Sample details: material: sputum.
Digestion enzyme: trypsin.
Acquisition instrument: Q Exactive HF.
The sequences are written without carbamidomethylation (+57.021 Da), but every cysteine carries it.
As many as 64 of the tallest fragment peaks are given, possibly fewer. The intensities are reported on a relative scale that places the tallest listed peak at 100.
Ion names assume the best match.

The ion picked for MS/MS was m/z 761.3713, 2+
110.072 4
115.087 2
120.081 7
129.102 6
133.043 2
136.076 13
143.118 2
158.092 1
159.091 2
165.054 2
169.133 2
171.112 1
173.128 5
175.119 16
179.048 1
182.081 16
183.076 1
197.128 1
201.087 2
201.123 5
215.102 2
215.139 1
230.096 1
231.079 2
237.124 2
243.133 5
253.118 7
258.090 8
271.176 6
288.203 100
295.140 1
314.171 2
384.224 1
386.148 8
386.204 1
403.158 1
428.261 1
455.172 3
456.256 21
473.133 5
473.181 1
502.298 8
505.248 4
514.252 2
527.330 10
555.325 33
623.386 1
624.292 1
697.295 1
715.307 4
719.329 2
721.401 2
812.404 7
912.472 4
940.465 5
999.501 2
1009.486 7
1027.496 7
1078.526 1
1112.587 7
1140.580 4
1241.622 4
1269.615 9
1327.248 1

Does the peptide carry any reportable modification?
Negative.

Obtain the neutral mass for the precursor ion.
Result 1520.728 Da; calc: (m/z − 1.00728) × 2.

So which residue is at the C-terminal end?
Tyrosine (Y).

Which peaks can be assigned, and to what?
133.043 -> Imm-C(cam); 136.076 -> Imm-Y; 182.081 -> y1; 253.118 -> y2; 314.171 -> LEA internal; 386.148 -> PCQ internal; 428.261 -> a4; 456.256 -> b4; 473.181 -> PCQS internal; 505.248 -> b9-18^2+; 514.252 -> b9^2+; 527.330 -> a5; 555.325 -> b5; 715.307 -> PCQSLE internal; 812.404 -> b7; 912.472 -> a8; 940.465 -> b8; 999.501 -> a9; 1009.486 -> b9-18; 1027.496 -> b9; 1112.587 -> a10; 1140.580 -> b10; 1241.622 -> a11; 1269.615 -> b11

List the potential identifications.
GRLEVPCQSLEAY 99%

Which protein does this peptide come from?
Mucin-5B (MUC5B, Q9HC84), residues 5322 to 5334.

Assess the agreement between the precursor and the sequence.
m/z (calc) = 761.3719; error = -0.8 ppm.